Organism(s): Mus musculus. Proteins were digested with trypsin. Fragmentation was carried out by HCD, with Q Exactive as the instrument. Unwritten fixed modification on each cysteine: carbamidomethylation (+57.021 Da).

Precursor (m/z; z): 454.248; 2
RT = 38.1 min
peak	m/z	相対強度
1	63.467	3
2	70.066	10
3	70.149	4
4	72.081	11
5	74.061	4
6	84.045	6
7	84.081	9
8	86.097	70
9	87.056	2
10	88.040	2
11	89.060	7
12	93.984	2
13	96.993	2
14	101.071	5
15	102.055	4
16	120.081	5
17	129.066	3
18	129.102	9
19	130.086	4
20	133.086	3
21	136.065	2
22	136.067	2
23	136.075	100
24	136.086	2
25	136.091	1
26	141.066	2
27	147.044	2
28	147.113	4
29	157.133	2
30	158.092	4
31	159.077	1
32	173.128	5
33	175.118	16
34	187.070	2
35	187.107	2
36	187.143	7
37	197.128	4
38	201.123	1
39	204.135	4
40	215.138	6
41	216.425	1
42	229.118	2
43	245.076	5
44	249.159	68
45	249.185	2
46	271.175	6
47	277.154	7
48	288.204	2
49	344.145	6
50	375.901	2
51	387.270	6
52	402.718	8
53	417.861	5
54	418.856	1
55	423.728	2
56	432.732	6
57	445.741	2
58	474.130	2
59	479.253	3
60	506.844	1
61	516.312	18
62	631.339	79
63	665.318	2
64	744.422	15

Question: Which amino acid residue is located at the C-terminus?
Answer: R = arginine.

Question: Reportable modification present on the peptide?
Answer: Negative.

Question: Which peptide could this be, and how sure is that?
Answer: YIDEVIR [0.99]

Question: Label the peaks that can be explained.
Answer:
175.12	y1 +R
288.20	y2 +I
387.27	y3 +V
516.31	y4 +E
631.34	y5 +D
744.42	y6 +I
277.15	b2 +YI
158.09	y1-NH3
271.18	y2-NH3
249.16	a2
201.12	int(ID-CO)
229.12	int(ID)
245.08	int(DE)
344.15	int(DEV)
72.08	imm. V
84.05	imm. E-H2O
86.10	imm. L/I
88.04	imm. D
102.06	imm. E
136.08	imm. Y

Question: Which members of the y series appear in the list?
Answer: y1, y2, y3, y4, y5 and y6.